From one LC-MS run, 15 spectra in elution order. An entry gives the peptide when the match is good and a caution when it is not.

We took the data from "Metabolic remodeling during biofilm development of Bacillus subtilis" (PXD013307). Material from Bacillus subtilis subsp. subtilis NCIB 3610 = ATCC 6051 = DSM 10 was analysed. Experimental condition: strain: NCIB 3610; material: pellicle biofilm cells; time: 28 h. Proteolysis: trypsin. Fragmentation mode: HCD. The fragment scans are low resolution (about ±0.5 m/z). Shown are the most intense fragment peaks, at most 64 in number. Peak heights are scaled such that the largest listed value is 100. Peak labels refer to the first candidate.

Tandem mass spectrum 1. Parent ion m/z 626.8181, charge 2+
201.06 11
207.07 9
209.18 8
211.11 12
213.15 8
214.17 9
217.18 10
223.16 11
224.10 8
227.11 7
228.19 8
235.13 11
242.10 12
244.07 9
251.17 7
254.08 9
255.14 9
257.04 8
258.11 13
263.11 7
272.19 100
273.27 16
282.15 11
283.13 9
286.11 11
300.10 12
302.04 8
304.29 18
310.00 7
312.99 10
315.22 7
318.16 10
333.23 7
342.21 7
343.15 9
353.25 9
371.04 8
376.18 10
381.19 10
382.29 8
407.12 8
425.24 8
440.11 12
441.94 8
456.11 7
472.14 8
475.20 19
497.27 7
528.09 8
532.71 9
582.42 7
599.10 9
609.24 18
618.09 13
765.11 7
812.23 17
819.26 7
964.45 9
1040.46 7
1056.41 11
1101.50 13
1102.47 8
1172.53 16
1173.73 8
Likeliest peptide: no reliable match
Observed mass: 1251.622 Da

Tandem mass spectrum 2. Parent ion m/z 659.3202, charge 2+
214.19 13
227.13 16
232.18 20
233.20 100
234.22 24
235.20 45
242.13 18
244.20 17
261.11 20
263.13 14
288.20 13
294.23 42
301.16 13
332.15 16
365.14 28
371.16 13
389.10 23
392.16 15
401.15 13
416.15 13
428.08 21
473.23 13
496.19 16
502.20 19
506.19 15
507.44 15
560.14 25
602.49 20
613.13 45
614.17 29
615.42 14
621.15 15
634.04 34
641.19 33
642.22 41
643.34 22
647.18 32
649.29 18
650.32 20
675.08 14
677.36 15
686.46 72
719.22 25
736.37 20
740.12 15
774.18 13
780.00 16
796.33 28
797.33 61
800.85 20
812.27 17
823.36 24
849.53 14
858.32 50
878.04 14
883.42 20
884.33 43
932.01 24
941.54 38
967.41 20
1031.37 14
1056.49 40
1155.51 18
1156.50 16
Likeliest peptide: no peptide assigned
Observed mass: 1316.626 Da

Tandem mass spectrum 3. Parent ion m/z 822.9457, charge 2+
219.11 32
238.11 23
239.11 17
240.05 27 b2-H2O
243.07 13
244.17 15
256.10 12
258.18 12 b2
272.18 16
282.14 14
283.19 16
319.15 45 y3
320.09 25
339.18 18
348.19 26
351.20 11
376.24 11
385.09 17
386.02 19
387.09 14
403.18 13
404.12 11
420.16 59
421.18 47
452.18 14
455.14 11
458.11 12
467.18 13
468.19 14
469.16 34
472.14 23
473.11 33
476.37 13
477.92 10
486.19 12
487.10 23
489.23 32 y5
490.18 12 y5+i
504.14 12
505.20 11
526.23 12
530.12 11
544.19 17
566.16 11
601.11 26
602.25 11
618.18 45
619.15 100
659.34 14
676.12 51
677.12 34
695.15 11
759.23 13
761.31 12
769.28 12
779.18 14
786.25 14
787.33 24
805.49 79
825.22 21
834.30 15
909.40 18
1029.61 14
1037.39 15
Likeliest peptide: EKETEEIAIIGISGR (confidence 50%)
Observed mass: 1643.877 Da

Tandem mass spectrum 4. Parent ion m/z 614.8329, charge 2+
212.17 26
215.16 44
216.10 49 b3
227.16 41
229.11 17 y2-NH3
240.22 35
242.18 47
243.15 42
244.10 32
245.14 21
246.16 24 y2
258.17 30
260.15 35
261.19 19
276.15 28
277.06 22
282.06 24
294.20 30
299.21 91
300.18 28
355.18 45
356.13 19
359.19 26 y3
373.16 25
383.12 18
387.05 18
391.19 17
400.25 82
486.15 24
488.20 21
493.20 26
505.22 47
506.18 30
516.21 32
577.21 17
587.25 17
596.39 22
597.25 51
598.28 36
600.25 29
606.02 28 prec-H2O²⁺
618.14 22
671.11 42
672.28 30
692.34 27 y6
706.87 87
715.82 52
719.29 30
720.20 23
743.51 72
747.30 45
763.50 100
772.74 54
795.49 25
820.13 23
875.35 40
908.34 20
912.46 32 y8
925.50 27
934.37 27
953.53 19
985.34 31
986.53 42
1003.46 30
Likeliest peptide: TGGTGYGLYLVK (confidence 55%)
Observed mass: 1227.651 Da

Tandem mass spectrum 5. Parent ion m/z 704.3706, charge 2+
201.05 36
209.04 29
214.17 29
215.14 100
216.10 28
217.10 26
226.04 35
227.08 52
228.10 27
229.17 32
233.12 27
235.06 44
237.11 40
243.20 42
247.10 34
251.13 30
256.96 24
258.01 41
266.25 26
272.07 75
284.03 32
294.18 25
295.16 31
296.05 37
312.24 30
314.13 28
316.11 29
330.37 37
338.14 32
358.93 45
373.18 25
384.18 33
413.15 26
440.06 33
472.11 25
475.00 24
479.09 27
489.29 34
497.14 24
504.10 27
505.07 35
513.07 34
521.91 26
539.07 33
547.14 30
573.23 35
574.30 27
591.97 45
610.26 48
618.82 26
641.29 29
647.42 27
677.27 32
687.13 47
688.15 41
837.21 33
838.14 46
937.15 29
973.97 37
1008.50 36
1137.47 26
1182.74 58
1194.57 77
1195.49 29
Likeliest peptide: not identified
Observed mass: 1406.727 Da

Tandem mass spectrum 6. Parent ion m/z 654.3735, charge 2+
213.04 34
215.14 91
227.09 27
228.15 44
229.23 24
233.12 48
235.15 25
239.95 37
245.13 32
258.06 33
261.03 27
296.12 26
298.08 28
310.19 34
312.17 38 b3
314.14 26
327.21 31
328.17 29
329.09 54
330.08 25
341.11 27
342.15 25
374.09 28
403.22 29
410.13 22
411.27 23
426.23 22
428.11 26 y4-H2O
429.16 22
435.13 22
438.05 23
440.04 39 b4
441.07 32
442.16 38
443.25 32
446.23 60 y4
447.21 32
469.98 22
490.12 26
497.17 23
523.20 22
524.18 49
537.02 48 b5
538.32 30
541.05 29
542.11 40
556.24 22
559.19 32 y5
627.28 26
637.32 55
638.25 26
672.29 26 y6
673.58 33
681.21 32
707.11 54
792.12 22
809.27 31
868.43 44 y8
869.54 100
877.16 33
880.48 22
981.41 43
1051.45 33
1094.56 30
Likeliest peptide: (-17.03)-QAEQPVLILTGR (confidence 35%)
Observed mass: 1306.732 Da

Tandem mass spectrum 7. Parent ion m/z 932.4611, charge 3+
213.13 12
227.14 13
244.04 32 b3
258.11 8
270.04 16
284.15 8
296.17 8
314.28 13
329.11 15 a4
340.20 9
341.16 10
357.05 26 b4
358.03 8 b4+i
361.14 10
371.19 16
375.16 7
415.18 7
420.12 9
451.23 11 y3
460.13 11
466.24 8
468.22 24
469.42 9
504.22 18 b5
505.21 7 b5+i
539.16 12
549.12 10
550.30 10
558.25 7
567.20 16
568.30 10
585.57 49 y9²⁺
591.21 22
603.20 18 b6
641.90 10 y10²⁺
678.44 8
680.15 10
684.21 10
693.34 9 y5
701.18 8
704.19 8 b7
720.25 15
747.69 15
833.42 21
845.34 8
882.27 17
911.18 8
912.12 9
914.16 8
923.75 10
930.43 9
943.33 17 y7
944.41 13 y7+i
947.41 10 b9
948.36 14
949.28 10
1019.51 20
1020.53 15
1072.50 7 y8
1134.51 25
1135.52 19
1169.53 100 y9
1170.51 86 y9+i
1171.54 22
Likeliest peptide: DAGLFVTNEPGNAQVLPESYQNLYR (confidence 99%)
Elemental formula: C124H187N33O41 | Bond coverage: 12 of 24 | Observed mass: 2794.361 Da

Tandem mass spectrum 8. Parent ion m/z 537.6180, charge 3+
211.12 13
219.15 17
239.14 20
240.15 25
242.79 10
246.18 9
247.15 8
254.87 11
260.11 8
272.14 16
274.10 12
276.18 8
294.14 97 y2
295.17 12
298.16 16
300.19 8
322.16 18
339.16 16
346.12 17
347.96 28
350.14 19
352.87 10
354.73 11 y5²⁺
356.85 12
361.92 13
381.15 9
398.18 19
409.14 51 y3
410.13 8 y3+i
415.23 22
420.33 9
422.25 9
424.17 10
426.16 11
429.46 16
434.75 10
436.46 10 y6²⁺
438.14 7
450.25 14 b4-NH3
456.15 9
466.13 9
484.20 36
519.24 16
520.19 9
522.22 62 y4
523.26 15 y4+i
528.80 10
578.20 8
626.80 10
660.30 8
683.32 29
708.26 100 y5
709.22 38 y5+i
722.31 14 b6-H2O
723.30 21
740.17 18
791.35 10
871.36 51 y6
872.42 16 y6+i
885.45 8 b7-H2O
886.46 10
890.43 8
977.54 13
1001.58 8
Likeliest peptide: QKPLSWYWIDFK (confidence 99%)
Elemental formula: C81H111N17O18 | Bond coverage: 5 of 11 | Observed mass: 1609.832 Da

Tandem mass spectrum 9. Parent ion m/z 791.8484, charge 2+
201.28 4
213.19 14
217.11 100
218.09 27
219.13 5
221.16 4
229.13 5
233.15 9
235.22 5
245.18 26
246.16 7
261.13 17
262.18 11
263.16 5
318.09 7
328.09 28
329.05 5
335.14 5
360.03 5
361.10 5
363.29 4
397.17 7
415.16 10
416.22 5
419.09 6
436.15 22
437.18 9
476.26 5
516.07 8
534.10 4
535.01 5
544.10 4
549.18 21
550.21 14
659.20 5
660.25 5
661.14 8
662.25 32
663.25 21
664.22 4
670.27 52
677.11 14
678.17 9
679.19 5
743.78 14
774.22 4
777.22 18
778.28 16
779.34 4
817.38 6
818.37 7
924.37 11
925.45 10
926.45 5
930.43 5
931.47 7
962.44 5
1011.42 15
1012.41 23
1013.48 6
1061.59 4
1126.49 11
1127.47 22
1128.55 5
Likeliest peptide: none found
Observed mass: 1581.682 Da

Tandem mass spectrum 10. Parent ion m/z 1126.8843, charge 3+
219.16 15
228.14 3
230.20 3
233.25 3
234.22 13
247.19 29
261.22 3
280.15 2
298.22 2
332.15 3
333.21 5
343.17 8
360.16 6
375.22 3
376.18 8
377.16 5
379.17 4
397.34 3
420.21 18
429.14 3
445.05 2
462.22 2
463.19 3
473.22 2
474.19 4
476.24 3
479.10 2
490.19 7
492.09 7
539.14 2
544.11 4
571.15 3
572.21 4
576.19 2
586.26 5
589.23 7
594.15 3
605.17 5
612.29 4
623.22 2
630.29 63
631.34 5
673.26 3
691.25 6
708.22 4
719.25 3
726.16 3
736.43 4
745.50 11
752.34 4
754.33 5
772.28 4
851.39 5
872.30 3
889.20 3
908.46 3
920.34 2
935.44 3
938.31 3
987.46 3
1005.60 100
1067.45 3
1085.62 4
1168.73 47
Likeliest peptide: no reliable match
Observed mass: 3377.631 Da

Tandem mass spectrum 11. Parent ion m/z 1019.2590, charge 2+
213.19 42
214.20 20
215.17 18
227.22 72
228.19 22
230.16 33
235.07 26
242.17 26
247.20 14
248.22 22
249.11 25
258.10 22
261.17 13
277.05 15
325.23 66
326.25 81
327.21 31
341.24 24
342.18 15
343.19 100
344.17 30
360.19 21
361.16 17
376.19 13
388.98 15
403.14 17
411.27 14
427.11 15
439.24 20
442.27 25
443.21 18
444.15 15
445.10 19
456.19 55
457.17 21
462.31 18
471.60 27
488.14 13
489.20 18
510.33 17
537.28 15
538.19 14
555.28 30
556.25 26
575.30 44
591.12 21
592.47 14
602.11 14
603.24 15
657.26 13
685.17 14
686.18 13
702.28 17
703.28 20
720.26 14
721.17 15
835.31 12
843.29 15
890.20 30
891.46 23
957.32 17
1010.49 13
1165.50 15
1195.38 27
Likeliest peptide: no peptide assigned
Observed mass: 2036.503 Da

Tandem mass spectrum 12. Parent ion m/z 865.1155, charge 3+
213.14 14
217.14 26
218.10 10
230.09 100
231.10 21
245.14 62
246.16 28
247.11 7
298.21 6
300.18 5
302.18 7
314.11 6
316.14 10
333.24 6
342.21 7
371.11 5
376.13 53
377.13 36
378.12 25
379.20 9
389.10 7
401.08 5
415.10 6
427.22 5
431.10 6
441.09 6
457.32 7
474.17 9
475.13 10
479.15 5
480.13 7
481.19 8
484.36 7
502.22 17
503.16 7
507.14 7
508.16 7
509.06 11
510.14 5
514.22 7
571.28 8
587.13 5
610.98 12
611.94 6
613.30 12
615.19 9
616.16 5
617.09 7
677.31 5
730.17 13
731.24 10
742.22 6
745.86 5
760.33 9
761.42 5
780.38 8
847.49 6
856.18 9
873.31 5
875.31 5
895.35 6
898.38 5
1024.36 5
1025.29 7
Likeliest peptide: not identified
Observed mass: 2592.325 Da

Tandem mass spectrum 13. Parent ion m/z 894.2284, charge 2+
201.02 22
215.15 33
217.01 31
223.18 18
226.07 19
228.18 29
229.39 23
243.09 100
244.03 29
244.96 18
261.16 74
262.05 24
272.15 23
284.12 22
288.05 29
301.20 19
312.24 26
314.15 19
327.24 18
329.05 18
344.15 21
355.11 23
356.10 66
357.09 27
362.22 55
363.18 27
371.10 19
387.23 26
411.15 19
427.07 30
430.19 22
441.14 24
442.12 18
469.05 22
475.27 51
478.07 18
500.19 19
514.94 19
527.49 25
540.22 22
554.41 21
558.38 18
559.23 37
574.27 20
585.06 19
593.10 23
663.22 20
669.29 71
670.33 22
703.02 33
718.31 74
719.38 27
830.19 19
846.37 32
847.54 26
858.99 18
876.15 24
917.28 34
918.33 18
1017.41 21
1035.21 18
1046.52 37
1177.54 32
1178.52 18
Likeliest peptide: unassigned
Observed mass: 1786.442 Da

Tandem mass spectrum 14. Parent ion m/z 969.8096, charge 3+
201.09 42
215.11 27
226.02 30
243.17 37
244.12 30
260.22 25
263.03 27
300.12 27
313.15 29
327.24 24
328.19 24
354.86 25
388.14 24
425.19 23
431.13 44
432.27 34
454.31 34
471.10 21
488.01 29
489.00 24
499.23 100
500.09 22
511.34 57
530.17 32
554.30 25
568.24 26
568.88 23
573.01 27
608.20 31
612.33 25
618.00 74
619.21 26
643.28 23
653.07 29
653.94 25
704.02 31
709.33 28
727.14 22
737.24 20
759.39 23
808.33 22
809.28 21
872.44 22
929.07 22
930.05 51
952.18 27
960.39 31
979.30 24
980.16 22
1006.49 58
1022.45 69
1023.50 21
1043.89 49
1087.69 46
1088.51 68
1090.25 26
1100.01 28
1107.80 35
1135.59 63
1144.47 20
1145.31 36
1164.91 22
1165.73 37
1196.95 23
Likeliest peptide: no reliable match
Observed mass: 2906.407 Da

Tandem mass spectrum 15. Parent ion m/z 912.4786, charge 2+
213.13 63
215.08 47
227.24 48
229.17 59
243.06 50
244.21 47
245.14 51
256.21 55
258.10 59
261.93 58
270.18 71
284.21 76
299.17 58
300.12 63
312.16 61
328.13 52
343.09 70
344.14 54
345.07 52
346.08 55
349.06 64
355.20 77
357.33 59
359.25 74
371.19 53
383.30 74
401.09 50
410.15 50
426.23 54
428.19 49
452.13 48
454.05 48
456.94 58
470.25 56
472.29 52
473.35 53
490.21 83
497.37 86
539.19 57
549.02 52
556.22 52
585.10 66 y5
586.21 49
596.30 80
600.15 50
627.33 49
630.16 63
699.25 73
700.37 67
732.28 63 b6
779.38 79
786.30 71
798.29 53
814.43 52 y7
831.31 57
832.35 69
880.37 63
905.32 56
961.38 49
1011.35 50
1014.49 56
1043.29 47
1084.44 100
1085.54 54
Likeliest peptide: QYKQIADYNDKGRPK (confidence 40%)
Observed mass: 1822.943 Da